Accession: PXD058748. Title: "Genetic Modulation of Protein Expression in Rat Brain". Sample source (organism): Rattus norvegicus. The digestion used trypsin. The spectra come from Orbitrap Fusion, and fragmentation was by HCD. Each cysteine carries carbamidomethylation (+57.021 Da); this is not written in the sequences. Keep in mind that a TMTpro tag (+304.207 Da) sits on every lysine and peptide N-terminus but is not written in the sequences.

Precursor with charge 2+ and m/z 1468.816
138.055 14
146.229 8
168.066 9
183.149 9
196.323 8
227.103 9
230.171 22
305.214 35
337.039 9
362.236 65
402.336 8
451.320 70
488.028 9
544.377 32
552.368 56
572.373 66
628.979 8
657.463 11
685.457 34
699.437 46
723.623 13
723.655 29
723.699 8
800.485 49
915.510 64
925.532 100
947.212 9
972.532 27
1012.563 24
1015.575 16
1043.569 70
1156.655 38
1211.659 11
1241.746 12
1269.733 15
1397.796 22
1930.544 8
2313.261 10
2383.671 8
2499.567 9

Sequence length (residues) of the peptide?
It contains 24 residues.

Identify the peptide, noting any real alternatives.
GPLLDDGALLQAVSAGAASPEFTK
Probability correct: 0.99
Next best: none close

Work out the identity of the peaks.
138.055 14 ?
146.229 8 ?
168.066 9 ?
183.149 9 ?
196.323 8 ?
227.103 9 internal PE
230.171 22 ?
305.214 35 cleaved tag
337.039 9 ?
362.236 65 b1
402.336 8 ?
451.320 70 y1
488.028 9 ?
544.377 32 a3
552.368 56 y2
572.373 66 b3
628.979 8 ?
657.463 11 a4
685.457 34 b4
699.437 46 y3
723.623 13 ?
723.655 29 ?
723.699 8 ?
800.485 49 b5
915.510 64 b6
925.532 100 y5
947.212 9 ?
972.532 27 b7
1012.563 24 y6
1015.575 16 a8
1043.569 70 b8
1156.655 38 b9
1211.659 11 y9
1241.746 12 a10
1269.733 15 b10
1397.796 22 b11
1930.544 8 ?
2313.261 10 ?
2383.671 8 ?
2499.567 9 ?

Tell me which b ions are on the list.
b1, b3, b4, b5, b6, b7, b8, b9, b10 and b11.